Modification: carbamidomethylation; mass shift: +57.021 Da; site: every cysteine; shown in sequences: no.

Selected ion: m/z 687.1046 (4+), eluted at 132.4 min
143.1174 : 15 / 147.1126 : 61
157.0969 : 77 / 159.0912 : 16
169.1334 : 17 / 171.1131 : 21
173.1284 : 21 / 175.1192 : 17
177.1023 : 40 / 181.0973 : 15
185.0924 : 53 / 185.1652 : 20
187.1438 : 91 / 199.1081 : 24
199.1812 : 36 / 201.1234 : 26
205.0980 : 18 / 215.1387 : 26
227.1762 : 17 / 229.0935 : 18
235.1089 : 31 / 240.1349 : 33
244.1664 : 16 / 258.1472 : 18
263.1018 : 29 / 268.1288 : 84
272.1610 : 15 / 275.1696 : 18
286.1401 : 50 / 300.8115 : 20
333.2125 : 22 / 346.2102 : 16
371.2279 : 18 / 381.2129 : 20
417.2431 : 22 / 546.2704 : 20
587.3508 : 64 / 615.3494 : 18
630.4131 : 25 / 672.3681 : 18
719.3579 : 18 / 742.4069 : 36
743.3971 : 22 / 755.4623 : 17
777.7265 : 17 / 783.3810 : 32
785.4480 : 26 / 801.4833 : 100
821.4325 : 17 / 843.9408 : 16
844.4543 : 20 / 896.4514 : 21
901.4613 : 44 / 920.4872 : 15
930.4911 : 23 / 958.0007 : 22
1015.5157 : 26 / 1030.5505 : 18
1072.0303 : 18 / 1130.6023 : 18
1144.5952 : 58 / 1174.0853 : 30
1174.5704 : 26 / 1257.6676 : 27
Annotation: 147.1126 is y1, 157.0969 is a2, 185.0924 is b2, 215.1387 is y4-NH3++, 258.1472 is a3, 268.1288 is b3-H2O, 272.1610 is internal TIG, 286.1401 is b3, 333.2125 is y3, 381.2129 is b4-H2O, 630.4131 is y6, 843.9408 is y15++, 901.4613 is y16++, 958.0007 is y17++, 1072.0303 is y19++, 1174.0853 is y21++
Sequence: SPTIGFNNLDEAHVDRYADALLSVK (confidence 0.90)
Modifications: none | Molecular formula: C121H189N33O40 | Precursor error: +4.5 ppm | Matched intensity: 31% | Precursor neutral mass: 2744.389 Da | Order not shown by the fragments: S1-P2, G5-F6, E11-D19, A20-L22, S23-V24
Probable co-eluting peptide: KEPLFGISTGNIITGLAAGAK/3 at m/z 686.73, with 275.1696 is y3, 346.2102 is y4, 417.2431 is y5, 587.3508 is y7, 615.3494 is b5, 672.3681 is b6, 801.4833 is y9, 1030.5505 is b10, 1144.5952 is b11

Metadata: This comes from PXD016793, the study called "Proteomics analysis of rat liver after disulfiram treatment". In terms of species, the sample is from Rattus norvegicus. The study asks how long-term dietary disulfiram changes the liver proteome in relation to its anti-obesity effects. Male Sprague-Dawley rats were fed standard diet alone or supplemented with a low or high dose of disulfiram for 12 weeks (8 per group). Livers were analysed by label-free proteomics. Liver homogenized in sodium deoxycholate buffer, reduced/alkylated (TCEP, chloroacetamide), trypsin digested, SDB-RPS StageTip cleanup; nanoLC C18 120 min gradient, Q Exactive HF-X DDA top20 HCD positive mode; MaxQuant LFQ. The sample: strain: Sprague-Dawley; material: liver; treatment: disulfiram; dose: 100 mg/kg body weight; medium: standard diet; time: 12 weeks. The protease here was trypsin. Fragmentation: HCD.